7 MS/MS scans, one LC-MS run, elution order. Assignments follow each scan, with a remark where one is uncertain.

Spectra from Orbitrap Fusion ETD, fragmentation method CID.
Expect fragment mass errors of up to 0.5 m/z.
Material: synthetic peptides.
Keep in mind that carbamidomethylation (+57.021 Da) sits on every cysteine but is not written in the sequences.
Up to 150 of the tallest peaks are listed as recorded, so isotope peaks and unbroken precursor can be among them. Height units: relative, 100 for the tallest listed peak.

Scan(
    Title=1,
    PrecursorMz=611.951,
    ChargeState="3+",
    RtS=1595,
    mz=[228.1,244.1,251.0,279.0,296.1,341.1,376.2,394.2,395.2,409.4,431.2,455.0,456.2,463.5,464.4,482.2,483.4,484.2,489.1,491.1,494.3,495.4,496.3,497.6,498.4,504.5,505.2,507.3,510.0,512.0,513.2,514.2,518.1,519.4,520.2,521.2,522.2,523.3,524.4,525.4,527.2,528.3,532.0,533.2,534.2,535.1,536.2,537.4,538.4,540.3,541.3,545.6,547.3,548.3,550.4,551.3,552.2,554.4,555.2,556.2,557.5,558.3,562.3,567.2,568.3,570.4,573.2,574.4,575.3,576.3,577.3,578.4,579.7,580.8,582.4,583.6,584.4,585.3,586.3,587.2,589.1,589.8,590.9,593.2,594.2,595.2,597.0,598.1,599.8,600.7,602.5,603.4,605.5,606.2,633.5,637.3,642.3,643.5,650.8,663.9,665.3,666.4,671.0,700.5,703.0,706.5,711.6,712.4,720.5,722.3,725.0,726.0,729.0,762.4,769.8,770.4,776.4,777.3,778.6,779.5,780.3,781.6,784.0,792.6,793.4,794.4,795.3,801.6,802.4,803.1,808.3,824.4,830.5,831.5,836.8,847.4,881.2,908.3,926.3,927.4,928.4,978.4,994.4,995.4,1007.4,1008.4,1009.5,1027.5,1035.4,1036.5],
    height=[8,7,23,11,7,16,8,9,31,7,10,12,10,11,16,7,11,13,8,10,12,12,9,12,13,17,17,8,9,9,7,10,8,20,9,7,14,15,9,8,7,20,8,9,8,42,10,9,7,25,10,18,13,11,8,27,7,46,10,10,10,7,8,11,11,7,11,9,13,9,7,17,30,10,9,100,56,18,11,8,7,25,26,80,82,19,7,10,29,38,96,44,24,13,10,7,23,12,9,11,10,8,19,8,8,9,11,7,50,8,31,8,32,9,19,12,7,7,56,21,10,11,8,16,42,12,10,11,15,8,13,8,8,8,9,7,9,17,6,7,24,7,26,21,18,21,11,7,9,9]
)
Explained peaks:
y3 +GYR 395.2
y4 +V 494.3
y5 +G 551.3
y6 +N 665.3
y8 +M(ox)N 926.3
y10++ +CI 600.7
y11++ +T 650.8
y12++ +R 729.0
y13++ +V 778.6
b2 +DY 279.0
b7 908.3
b8++ +M(ox) 528.3
b11++ +NNG 671.0
b12++ +V 720.5
b14++ +GY 830.5
b6-H2O 777.3
y5 isotope 552.2
Peptide call: DYVRTCIM(ox)NNGVGYR
ID confidence: 99%
Alternative assignments: none in contention
Molecular formula: C76H120N24O25S2
Calculated monoisotopic mass: 1832.8298 Da

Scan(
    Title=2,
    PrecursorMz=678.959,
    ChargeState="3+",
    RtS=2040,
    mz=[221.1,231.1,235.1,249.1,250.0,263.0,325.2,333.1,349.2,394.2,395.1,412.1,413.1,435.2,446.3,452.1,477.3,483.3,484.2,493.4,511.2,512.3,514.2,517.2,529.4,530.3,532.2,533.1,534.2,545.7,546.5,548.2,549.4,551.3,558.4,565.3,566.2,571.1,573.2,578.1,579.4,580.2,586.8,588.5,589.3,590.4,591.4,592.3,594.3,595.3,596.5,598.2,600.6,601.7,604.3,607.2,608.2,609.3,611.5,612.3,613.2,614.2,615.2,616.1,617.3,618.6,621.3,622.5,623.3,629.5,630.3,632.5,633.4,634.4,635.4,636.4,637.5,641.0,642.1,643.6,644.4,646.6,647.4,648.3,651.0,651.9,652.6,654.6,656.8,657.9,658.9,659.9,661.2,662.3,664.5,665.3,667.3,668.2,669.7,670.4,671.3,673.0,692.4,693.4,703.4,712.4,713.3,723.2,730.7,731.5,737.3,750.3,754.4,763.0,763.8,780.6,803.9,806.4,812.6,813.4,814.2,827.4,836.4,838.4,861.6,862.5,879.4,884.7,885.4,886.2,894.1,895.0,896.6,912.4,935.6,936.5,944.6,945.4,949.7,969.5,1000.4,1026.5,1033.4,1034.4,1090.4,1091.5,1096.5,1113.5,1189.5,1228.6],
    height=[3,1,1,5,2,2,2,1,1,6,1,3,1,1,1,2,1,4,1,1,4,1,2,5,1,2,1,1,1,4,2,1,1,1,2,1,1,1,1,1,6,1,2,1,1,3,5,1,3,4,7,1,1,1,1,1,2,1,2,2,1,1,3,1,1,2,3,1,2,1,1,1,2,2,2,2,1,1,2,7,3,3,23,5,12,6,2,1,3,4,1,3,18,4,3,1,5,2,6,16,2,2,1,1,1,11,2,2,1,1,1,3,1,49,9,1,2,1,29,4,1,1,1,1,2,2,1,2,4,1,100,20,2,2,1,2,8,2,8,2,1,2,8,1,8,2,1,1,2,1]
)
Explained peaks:
y9++ 591.4
y10++ +L 647.4
y11++ +E 712.4
y12++ +T 763.0
y13++ +V 812.6
y14++ +Y 894.1
y15++ +T 944.6
b2 +FT 249.1
b3 +Y 412.1
b4 +V 511.2
b3-H2O 394.2
b5-H2O 594.3
a2 221.1
b3-H2O isotope 395.1
b4 isotope 512.3
Peptide call: FTYVTELNNDM(ox)EMM(ox)HK
ID confidence: 35%
Alternative assignments: FTYVTELNNDM(ox)EM(ox)MHK, 30%; FTYVTELNNDMEM(ox)M(ox)HK, 20%
The peaks do not settle the modification site.

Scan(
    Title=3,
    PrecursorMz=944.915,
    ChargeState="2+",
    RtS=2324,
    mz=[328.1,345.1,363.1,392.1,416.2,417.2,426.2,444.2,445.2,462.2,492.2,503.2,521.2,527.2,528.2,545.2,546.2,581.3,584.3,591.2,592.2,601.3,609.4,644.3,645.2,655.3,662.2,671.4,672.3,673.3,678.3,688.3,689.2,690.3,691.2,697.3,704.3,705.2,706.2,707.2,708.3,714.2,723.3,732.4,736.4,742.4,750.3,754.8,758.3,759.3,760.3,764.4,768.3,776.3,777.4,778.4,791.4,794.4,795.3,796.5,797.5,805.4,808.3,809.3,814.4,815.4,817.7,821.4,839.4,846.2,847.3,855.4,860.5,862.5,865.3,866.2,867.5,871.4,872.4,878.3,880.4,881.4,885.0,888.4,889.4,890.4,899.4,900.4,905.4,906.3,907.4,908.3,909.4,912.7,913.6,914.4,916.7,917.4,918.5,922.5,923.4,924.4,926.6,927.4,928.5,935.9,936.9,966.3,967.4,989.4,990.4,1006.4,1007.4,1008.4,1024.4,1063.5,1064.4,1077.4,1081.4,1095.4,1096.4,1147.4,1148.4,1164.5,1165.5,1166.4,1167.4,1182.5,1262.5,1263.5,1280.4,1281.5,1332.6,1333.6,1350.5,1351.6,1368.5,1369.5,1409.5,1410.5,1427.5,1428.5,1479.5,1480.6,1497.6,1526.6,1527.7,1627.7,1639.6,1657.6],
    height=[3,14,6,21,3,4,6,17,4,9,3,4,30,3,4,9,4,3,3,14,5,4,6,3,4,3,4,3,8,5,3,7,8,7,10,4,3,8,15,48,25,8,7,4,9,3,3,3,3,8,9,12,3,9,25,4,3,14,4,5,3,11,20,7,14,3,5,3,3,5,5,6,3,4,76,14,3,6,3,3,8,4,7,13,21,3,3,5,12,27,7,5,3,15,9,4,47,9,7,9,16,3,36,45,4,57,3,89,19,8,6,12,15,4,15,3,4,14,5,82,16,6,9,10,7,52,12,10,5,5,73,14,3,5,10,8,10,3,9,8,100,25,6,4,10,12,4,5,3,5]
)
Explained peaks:
y3 +CGR 392.1
y4 +E 521.2
y5 +W 707.2
y6 +T 808.3
y7 +G 865.3
y8 +T 966.3
y9 +E 1095.4
y10 +A 1166.4
y11 +N 1280.4
y12 +F 1427.5
y13 +V 1526.6
y14 +T 1627.7
y14++ 814.4
b3 +FNT 363.1
b4 +V 462.2
b5 +F 609.4
b6 +N 723.3
b7 +A 794.4
b8 +E 923.4
b9 +T 1024.4
b10 +G 1081.4
b11 +T 1182.5
b12 +W 1368.5
b13 +E 1497.6
b14 +C 1657.6
y4-H2O 503.2
y5-H2O 689.2
y7-H2O 847.3
y9-H2O 1077.4
y10-H2O 1148.4
y11-H2O 1262.5
y12-H2O 1409.5
y14-H2O++ 805.4
b3-H2O 345.1
b4-H2O 444.2
b5-H2O 591.2
b6-H2O 705.2
b6-NH3 706.2
b7-H2O 776.3
b7-NH3 777.4
b8-H2O 905.4
b8-NH3 906.3
b9-H2O 1006.4
b9-NH3 1007.4
b10-H2O 1063.5
b10-NH3 1064.4
b11-H2O 1164.5
b12-H2O 1350.5
b13-H2O 1479.5
b14-H2O 1639.6
a5 581.3
parent-H2O++ 935.9
y5 isotope 708.3
b7-NH3 isotope 778.4
b7 isotope 795.3
y6 isotope 809.3
y7 isotope 866.2
b8-NH3 isotope 907.4
b8 isotope 924.4
y8 isotope 967.4
b9-NH3 isotope 1008.4
y9 isotope 1096.4
y10 isotope 1167.4
y11 isotope 1281.5
b12 isotope 1369.5
y12 isotope 1428.5
y13 isotope 1527.7
Peptide call: FNTVFNAETGTWECGR
ID confidence: 99%
Alternative assignments: none in contention
Molecular formula: C82H117N23O27S
Calculated monoisotopic mass: 1887.8210 Da

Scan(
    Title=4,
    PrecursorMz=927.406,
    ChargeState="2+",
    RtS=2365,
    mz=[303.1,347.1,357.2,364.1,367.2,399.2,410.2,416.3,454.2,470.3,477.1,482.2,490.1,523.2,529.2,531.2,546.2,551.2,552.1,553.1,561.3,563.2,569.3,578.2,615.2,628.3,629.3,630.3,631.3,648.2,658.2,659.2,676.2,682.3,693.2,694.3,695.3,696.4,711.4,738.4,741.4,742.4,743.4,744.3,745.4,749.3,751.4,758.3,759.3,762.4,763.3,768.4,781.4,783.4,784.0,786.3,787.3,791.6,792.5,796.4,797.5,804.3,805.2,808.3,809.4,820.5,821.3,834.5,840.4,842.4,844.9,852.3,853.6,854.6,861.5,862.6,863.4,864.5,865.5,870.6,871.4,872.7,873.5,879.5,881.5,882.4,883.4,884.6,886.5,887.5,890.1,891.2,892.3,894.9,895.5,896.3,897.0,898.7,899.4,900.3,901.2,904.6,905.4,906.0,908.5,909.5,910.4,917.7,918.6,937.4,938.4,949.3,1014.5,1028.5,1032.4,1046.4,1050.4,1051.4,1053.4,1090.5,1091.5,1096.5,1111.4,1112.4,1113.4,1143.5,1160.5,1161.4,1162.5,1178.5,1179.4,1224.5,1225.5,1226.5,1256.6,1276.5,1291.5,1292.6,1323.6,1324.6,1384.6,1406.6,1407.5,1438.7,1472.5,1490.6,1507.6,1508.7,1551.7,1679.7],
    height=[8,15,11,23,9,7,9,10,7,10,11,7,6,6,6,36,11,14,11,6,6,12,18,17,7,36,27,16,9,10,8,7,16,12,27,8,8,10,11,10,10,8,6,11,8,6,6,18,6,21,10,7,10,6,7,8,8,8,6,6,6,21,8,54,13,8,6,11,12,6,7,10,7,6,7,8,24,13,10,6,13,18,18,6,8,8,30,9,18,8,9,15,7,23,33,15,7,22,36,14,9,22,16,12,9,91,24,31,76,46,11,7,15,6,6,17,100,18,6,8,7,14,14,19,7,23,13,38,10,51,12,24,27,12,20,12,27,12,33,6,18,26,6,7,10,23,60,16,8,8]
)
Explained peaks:
y3 +GCK 364.1
y4 +I 477.1
y5 +T 578.2
y6 +D 693.2
y7 +D 808.3
y8 +E 937.4
y9 +L 1050.4
y10 +Q 1178.5
y11 +L 1291.5
y12 +D 1406.6
y13 +T 1507.6
y14++ +C 834.5
b2 +WC 347.1
b4 +TD 563.2
b5 +L 676.2
b6 +Q 804.3
b8 +LE 1046.4
b9 +D 1161.4
b10 +D 1276.5
b12 +TI 1490.6
y5-NH3 561.3
y9-H2O 1032.4
y10-H2O 1160.5
b5-H2O 658.2
b6-H2O 786.3
b6-NH3 787.3
b7-H2O 899.4
b8-H2O 1028.5
b9-H2O 1143.5
b12-H2O 1472.5
a5 648.2
parent-H2O++ 918.6
y6 isotope 694.3
b6 isotope 805.2
y7 isotope 809.4
y8 isotope 938.4
y9 isotope 1051.4
b9 isotope 1162.5
y10 isotope 1179.4
y11 isotope 1292.6
y12 isotope 1407.5
y13 isotope 1508.7
Peptide call: WCTDLQLEDDTIGCK
ID confidence: 99%
Alternative assignments: none in contention
Molecular formula: C77H120N20O29S2
Calculated monoisotopic mass: 1852.7972 Da

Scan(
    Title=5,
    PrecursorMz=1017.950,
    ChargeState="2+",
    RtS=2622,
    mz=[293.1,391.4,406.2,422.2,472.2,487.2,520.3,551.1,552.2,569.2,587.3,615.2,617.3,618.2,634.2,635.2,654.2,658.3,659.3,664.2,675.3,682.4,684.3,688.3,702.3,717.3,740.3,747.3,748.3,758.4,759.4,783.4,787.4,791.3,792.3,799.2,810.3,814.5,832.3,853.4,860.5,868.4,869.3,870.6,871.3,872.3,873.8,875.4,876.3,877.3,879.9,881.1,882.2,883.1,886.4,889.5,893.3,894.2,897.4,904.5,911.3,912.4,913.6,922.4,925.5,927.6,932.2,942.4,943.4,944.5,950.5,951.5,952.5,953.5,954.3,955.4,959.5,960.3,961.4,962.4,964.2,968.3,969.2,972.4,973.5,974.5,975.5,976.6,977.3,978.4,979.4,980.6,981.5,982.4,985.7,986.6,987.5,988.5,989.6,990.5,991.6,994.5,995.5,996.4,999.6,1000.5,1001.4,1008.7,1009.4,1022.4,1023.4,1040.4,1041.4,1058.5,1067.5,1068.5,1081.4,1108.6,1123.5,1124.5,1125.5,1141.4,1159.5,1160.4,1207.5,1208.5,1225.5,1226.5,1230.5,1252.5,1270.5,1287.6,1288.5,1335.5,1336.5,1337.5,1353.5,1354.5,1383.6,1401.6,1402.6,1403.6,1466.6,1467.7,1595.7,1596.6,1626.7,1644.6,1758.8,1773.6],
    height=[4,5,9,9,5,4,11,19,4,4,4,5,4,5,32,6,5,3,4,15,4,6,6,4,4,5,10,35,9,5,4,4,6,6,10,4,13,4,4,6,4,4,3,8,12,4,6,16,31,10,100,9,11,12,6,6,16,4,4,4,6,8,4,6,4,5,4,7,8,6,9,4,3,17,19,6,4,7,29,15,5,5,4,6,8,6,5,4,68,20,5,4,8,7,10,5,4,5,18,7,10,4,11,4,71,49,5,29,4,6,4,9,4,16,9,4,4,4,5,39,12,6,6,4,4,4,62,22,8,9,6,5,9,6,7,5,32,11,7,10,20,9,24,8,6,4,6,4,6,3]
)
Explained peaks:
y4 520.3
y5 +N 634.2
y6 +L 747.3
y7 +E 876.3
y8 +T 977.3
y9 +F 1124.5
y10 +T 1225.5
y11 +Q 1353.5
y12 +L 1466.6
y13 +E 1595.7
y14 +Y 1758.8
y14++ 879.9
y15++ +M(ox) 953.5
b4 569.2
b6 +LQ 810.3
b7 +T 911.3
b8 +F 1058.5
b9 +T 1159.5
b10 +E 1288.5
b11 +L 1401.6
b13 +NE 1644.6
b14 +E 1773.6
y10-H2O 1207.5
y10-NH3 1208.5
y11-H2O 1335.5
y11-NH3 1336.5
b3-H2O 422.2
b4-H2O 551.1
b5-H2O 664.2
b6-H2O 792.3
b7-H2O 893.3
b8-H2O 1040.4
b9-H2O 1141.4
b10-H2O 1270.5
b11-H2O 1383.6
b13-H2O 1626.7
a5 654.2
b4-H2O isotope 552.2
y5 isotope 635.2
y6 isotope 748.3
y7 isotope 877.3
y8 isotope 978.4
y9 isotope 1125.5
b9 isotope 1160.4
y10 isotope 1226.5
y11-NH3 isotope 1337.5
y11 isotope 1354.5
y12 isotope 1467.7
y13 isotope 1596.6
Peptide call: EM(ox)YELQTFTELNEESR
ID confidence: 99%
Alternative assignments: none in contention
Molecular formula: C86H131N21O34S
Calculated monoisotopic mass: 2033.8888 Da

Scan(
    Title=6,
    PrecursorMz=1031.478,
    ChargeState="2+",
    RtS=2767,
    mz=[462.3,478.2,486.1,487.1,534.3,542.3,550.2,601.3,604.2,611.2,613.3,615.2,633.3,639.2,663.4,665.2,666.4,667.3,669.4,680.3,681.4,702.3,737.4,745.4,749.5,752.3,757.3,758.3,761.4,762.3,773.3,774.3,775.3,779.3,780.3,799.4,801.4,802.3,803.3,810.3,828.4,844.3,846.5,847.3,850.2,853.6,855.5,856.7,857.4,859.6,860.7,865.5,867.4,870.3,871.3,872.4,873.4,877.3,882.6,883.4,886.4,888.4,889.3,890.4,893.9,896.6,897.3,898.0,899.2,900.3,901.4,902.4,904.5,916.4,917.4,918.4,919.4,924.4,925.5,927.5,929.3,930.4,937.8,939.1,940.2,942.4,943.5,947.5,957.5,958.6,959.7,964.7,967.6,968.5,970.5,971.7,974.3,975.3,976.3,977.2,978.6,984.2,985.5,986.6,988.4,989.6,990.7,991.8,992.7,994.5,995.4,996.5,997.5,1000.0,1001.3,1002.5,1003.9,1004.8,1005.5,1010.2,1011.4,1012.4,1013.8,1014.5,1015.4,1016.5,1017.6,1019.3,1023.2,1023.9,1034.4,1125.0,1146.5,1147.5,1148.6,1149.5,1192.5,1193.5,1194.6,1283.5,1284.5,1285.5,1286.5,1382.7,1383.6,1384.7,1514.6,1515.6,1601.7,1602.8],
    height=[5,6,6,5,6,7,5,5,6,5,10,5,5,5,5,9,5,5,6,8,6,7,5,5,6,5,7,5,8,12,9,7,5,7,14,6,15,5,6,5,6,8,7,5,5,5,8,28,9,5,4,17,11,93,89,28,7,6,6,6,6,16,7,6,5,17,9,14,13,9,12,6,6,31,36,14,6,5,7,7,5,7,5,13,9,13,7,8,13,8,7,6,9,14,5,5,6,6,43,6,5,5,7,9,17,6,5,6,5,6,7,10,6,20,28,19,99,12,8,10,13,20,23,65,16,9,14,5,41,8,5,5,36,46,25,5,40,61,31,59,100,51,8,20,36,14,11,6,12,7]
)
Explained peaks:
y4 542.3
y5 +A 613.3
y6 +C 773.3
y7 +P 870.3
y9 +IY 1146.5
y10 +H 1283.5
y11 +V 1382.7
b5 680.3
b6 +V 779.3
b7 +H 916.4
b9 +IY 1192.5
b6-NH3 762.3
b8-H2O 1011.4
b8-NH3 1012.4
a7 888.4
Peptide call: WFQSMVHIYPCAFYGR
ID confidence: 99%
Alternative assignments: none in contention
Molecular formula: C98H132N24O22S2
Calculated monoisotopic mass: 2060.9389 Da

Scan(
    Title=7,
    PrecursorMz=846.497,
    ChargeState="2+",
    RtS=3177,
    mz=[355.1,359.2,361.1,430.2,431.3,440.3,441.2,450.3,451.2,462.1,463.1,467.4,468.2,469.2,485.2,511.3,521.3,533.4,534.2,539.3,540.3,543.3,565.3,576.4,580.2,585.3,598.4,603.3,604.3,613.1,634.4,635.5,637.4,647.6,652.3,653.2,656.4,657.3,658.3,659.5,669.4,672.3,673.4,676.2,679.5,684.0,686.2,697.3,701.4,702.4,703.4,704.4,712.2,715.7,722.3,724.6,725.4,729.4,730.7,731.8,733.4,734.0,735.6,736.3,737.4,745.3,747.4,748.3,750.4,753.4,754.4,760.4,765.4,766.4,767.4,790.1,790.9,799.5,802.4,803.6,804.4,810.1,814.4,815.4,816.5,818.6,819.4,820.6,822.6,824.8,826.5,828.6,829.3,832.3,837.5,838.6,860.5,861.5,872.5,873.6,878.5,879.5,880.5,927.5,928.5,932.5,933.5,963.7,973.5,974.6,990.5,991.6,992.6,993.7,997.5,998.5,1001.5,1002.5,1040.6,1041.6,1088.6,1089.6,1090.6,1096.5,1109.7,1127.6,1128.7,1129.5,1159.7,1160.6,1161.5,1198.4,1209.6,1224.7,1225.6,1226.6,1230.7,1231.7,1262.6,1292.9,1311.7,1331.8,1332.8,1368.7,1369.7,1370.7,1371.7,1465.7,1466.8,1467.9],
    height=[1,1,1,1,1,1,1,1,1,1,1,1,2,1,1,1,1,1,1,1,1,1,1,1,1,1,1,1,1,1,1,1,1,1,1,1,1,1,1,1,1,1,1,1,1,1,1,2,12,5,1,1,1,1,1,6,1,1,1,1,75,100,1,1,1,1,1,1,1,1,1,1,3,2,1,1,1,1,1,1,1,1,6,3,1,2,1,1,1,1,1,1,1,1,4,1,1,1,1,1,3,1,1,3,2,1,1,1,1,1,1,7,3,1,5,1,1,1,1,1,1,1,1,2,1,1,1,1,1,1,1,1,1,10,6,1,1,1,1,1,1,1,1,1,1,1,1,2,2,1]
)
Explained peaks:
y6 701.4
y7 +L 814.4
y8 +L 927.5
y11 +PSL 1224.7
y14++ +PGS 733.4
b5 468.2
b8 +PSL 765.4
b9 +L 878.5
b10 +L 991.6
y14-H2O++ 724.6
parent-H2O++ 837.5
b5 isotope 469.2
y6 isotope 702.4
b8 isotope 766.4
y7 isotope 815.4
b9 isotope 879.5
y8 isotope 928.5
b10 isotope 992.6
y11 isotope 1225.6
Peptide call: LLPGSPSLLLPAATWR
ID confidence: 90%
Alternative assignments: none in contention
Molecular formula: C80H130N20O20
Calculated monoisotopic mass: 1690.9770 Da